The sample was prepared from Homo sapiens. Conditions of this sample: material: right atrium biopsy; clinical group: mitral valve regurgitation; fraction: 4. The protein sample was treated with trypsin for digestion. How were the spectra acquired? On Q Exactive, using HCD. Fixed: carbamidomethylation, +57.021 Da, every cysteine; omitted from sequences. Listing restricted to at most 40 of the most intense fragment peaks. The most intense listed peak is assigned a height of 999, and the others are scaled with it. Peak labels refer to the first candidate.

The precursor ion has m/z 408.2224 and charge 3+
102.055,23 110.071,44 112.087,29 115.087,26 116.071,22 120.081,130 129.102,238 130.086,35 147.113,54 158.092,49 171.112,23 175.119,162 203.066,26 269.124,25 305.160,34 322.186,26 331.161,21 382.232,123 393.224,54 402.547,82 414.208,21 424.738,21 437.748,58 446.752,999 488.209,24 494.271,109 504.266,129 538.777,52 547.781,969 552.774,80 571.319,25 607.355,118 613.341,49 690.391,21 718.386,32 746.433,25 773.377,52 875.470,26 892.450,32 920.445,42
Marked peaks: 175.119 y1 | 322.186 y2 | 393.224 y3 | 494.271 y4 | 607.355 y5 | 382.232 y6^2+ | 446.752 y7^2+ | 504.266 y8^2+ | 547.781 y9^2+ | 331.161 b3 | 158.092 y1-NH3 | 305.160 y2-NH3 | 746.433 y6-NH3 | 875.470 y7-NH3 | 437.748 y7-H2O^2+ | 538.777 y9-H2O^2+ | 402.547 parent-NH3^3+ | 203.066 internal SD | 488.209 internal SDER | 102.055 imm E | 112.087 imm R-NH3 | 120.081 imm F
Shortlist:
  KSDERLTAFR | 99%
Modifications: none; Formula: C52H87N17O17; Calculated mass: 1221.6466 Da; Backbone bonds with an ion: 9 of 9; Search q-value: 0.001; Protein: NADH dehydrogenase [ubiquinone] 1 beta subcomplex subunit 1 (NDUFB1, O75438); Protein's organism: Homo sapiens